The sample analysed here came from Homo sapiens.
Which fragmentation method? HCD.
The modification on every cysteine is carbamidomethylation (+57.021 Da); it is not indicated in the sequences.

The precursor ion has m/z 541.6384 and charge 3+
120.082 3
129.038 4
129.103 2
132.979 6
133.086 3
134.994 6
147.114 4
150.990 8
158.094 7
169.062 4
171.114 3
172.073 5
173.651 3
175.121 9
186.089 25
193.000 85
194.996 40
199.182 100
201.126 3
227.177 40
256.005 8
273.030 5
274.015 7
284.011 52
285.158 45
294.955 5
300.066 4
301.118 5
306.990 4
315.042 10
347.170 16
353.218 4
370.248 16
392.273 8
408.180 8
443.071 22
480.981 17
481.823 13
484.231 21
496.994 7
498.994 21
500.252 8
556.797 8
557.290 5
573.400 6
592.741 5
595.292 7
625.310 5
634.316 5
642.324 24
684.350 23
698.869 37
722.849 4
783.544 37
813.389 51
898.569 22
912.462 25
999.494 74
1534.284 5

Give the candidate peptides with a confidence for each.
LILGNISVESLHGDR - 0.99

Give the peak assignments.
ion	m/z
y1-NH3	158.094
int. LG	171.114
int. GN	172.073
y1	175.121
a2	199.182
int. IS	201.126
b2	227.177
int. LGN	285.158
y3	347.170
y4	484.231
y9²⁺	500.252
y10²⁺	556.797
y12²⁺	642.324
y6	684.350
y13²⁺	698.869
y7	813.389
y8	912.462
y9	999.494

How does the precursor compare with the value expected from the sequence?
The m/z should be 541.6335 in theory, so the error is +9.0 ppm.